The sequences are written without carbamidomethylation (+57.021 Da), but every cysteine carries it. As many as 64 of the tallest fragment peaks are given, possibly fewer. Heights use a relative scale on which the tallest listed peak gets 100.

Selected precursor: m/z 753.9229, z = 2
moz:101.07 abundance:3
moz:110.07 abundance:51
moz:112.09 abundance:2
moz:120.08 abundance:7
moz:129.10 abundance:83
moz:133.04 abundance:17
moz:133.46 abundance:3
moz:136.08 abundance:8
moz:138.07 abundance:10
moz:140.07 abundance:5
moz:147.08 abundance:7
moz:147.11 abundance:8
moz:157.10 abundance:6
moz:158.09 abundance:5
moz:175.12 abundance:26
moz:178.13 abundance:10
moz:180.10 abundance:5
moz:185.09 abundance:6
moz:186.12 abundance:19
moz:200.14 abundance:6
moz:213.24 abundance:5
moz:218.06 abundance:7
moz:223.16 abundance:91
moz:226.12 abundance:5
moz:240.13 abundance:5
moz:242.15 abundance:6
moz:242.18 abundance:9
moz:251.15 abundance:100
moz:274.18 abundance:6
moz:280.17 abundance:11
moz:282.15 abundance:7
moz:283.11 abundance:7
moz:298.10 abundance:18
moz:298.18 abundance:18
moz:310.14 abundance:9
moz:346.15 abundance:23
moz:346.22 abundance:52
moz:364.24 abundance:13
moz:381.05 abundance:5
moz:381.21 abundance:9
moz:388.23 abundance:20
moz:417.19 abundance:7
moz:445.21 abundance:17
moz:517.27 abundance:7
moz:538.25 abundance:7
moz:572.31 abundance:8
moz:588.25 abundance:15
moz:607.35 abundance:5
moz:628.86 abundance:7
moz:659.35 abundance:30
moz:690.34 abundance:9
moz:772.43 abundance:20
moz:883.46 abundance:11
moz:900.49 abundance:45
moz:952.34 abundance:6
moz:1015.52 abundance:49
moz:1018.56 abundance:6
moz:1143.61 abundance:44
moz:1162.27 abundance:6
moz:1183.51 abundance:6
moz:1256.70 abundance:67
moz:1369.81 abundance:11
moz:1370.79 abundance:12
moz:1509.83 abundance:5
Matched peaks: 251.15 is b2, 223.16 is a2, 1256.70 is y12, 346.22 is b3-H2O, 110.07 is H immonium, 1015.52 is y10, 900.49 is y9, 1143.61 is y11, 659.35 is y7, 175.12 is y1, 388.23 is y4, 772.43 is y8, 364.24 is b3, 883.46 is y9-NH3, 242.18 is internal LK, 572.31 is y11++, 517.27 is y5, 242.15 is internal QL, 158.09 is y1-NH3, 101.07 is Q immonium, 112.09 is R-NH3 immonium
Candidates: {"HLLKDQLAAEAAAR": "99%"}
Calculated monoisotopic mass: 1505.8314 Da
Explained intensity: 59%
Bond coverage: 9 of 13
Order not fixed by the main ion series: H1-L2

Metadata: Recorded for this sample: run type: standard. Method used for fragmentation: HCD. Sample: chemically synthesised peptides.